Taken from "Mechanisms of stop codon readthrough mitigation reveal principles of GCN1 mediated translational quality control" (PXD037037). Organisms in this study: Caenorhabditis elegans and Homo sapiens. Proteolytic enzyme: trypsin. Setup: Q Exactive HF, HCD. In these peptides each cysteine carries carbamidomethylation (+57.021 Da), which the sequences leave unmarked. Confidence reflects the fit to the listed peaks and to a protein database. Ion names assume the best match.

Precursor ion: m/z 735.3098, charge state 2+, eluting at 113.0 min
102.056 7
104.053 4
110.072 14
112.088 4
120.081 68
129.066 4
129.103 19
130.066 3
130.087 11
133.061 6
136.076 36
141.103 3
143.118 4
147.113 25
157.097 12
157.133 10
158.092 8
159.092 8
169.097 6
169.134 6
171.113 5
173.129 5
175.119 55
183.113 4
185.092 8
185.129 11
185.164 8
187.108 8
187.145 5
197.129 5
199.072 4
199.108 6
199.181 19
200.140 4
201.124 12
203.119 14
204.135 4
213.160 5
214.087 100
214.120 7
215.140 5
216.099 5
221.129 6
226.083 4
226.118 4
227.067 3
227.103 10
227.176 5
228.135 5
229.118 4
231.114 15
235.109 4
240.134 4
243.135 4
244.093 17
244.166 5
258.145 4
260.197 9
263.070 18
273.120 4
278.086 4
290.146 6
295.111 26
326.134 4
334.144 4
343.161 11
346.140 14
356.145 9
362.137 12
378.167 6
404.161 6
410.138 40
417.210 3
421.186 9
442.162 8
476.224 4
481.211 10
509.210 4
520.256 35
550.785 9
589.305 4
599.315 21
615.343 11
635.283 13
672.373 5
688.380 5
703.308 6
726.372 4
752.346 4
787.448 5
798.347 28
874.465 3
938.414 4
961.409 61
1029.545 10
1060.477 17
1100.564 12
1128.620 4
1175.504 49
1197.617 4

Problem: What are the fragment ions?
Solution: 175.119 -> y(1); 290.146 -> y(2); 421.186 -> y(3); 520.256 -> y(4); 635.283 -> y(5); 798.347 -> y(6); 961.409 -> y(7); 481.211 -> y(7)++; 1060.477 -> y(8); 1175.504 -> y(9); 295.111 -> b(2); 410.138 -> b(3); 509.210 -> b(4); 158.092 -> y(1)-NH3; 273.120 -> y(2)-NH3; 404.161 -> y(3)-NH3; 231.114 -> b(2)-CH4SO; 346.140 -> b(3)-CH4SO; 703.308 -> precursor-CH4SO++; 263.070 -> internal-M(ox)D; 362.137 -> internal-M(ox)DV; 378.167 -> internal-DVY; 442.162 -> internal-YYD; 104.053 -> immonium M; 112.088 -> immonium R-NH3; 120.081 -> immonium F; 136.076 -> immonium Y

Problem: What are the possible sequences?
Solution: FM(ox)DVYYDVMDR - firm
Further peaks fit a co-eluting peptide: VNEVNQVVLWDR [z=2] - 214.120 -> b(2); 343.161 -> b(3); 476.224 -> y(3); 688.380 -> y(5); 787.448 -> y(6); 1029.545 -> y(8); 1128.620 -> y(9)